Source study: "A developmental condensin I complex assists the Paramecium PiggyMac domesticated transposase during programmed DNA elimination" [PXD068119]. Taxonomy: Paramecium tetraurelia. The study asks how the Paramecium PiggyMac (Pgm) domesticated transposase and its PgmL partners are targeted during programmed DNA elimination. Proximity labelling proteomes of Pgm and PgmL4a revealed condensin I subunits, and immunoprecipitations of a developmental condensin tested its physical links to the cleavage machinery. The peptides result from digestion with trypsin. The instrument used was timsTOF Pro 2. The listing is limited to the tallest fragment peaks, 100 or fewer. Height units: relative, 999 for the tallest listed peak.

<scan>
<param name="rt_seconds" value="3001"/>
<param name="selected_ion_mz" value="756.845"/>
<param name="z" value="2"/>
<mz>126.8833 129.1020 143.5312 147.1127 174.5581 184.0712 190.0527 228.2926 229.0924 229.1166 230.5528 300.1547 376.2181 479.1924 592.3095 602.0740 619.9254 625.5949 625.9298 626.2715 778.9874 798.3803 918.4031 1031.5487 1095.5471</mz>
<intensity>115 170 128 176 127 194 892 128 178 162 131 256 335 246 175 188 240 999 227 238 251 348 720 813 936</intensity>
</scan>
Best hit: [+42.0106]-M[+15.9949]NNPSIM[+15.9949]QFTQK
Chance of being right: 0.90
Also possible: none close
Mods: acetylation on the N-terminus, oxidation on M1 and oxidation on M7
Explained intensity: 44%
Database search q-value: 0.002
Observed mass: 1511.675 Da
Peak identities: 129.10 = y(1)-H2O | 147.11 = y(1) | 190.05 = b(1) | 376.22 = y(3) | 798.38 = y(6) | 1031.55 = y(9)-CH4SO | 1095.55 = y(9)